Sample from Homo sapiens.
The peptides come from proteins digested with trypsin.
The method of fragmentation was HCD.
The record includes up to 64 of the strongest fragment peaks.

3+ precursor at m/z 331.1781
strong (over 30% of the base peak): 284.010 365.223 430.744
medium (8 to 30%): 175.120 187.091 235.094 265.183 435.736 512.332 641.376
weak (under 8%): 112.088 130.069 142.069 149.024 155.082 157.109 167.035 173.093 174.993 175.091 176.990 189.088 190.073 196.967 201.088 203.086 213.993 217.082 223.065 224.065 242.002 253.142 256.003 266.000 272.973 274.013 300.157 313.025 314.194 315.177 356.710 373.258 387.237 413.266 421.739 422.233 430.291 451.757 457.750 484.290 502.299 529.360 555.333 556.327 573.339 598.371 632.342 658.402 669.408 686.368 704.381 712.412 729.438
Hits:
1. MMAEVVRR (secure)
Modified residues: none
Chemical formula: C40H74N14O11S2
Theoretical neutral mass: 990.5103 Da
Precursor mass error: +2.2 ppm
Bond coverage: 6 of 7
Measured neutral mass: 990.512 Da
Assignments: y7(2+) at 430.744; y6(2+) at 365.223; y1 at 175.120; y4(2+) at 265.183; y4-NH3 at 512.332; a2 at 235.094; y5-NH3 at 641.376; int(MA-CO) at 175.091; int(AE) at 201.088; y3-NH3 at 413.266; int(MA) at 203.086; y6-NH3 at 712.412; int(AE-CO) at 173.093; y5 at 658.402; y4 at 529.360; y3 at 430.291; y2-NH3 at 314.194; y6 at 729.438; immonium R-NH3 at 112.088; y7-H2O(2+) at 421.739; int(AEV) at 300.157; y7-NH3(2+) at 422.233; y6-NH3(2+) at 356.710; int(EVVR) at 484.290; y1-H2O at 157.109